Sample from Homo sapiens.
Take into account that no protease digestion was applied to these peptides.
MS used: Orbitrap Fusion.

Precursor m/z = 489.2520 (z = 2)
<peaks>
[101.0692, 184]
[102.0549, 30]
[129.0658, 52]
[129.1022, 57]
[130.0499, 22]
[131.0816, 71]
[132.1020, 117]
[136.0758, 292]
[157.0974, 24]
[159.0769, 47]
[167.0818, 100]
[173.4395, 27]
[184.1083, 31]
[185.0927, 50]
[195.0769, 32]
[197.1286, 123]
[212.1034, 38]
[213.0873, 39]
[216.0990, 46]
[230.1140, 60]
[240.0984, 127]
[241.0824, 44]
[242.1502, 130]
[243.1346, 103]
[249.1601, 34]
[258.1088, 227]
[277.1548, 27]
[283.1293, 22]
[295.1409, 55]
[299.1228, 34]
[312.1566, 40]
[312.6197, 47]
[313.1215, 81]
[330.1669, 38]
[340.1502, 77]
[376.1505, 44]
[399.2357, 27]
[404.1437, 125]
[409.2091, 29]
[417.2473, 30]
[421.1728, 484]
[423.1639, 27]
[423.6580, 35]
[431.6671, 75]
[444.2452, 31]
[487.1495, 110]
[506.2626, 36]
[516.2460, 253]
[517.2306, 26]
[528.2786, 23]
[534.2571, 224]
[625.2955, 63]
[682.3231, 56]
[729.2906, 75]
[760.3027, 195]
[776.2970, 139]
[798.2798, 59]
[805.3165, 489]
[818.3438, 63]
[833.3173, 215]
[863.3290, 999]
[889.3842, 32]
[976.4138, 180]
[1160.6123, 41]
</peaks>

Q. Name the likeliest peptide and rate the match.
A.
* QEYLPSQI: 0.98

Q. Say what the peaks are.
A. 101.0692 is a1, 102.0549 is imm E, 132.1020 is y1, 136.0758 is imm Y, 230.1140 is a2, 240.0984 is b2-18, 241.0824 is b2-17, 242.1502 is y2-18, 243.1346 is y2-17, 258.1088 is b2, 330.1669 is y3-17, 404.1437 is b3-17, 421.1728 is b3, 444.2452 is y4, 506.2626 is a4, 516.2460 is b4-18, 517.2306 is b4-17, 534.2571 is b4

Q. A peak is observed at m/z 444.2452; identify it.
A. The ion y4 gives the peak at m/z 444.2452; it corresponds to the last 4 residues (PSQI), charge 1+.

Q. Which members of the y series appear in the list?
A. y1 and y4.